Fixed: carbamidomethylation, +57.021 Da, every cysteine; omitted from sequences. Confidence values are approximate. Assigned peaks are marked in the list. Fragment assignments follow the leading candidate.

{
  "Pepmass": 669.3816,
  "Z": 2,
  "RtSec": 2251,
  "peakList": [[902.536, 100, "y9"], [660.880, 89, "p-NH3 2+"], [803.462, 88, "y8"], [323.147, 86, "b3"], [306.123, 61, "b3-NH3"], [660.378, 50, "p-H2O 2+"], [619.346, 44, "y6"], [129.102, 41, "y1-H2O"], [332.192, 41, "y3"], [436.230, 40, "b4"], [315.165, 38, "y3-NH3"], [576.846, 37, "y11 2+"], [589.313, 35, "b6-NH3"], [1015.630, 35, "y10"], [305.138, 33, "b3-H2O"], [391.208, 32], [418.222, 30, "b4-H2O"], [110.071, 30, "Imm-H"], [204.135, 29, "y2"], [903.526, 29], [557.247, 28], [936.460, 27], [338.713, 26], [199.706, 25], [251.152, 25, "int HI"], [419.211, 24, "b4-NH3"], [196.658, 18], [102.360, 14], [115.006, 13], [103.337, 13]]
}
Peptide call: QGHIVAISSIQGK
Match probability: 99%
Mods: none; Chemical formula: C58H100N18O18; Precursor mass error: +1.8 ppm; Share of listed intensity explained: 81%; Cleavages seen: 7 of 12; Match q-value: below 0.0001; From protein: Dehydrogenase/reductase SDR family member 7B (DHRS7B, Q6IAN0); Position in protein: 186-198; Observed mass: 1336.749 Da

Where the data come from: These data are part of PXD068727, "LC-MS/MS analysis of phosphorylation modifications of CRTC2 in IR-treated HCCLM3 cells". Sample from Homo sapiens. Recorded for this sample: strain: HCCLM3; material: cells; treatment: ionizing irradiation; extract: CRTC2 pull-down, tryptic digest. Proteolytic enzyme: trypsin. The fragmentation method was HCD, and the measurements were made on Orbitrap Eclipse.